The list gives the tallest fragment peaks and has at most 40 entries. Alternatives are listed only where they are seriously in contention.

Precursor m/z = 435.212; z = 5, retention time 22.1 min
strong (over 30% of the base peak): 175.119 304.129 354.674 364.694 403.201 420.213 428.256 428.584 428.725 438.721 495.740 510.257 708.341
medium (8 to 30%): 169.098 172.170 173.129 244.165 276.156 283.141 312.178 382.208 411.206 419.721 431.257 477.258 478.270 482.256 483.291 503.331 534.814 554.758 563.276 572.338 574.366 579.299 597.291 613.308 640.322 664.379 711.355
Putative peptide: DRGLHEPANYYQAYYRR (99%)
Formula: C97H138N30O28
Matched intensity: 57%
Bonds covered: 9 of 16
Identified fragments: [(428.725, "y6(2+)"), (495.740, "b9(2+)"), (510.257, "y7(2+)"), (420.213, "y6-NH3(2+)"), (708.341, "b6"), (403.201, "b7(2+)"), (175.119, "y1"), (438.721, "b8(2+)"), (364.694, "y5(2+)"), (354.674, "b6(2+)"), (579.299, "b5"), (283.141, "int PAN"), (169.098, "int PA"), (640.322, "y4-NH3"), (711.355, "y5-NH3"), (477.258, "y3-NH3")]

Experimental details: The sample was prepared from Pocillopora acuta. Recorded for this sample: material: whole larvae (pool of 10); time: planula larva. Digestion of the proteins employed trypsin. For these measurements the instrument was Q Exactive HF and fragmentation was done by HCD.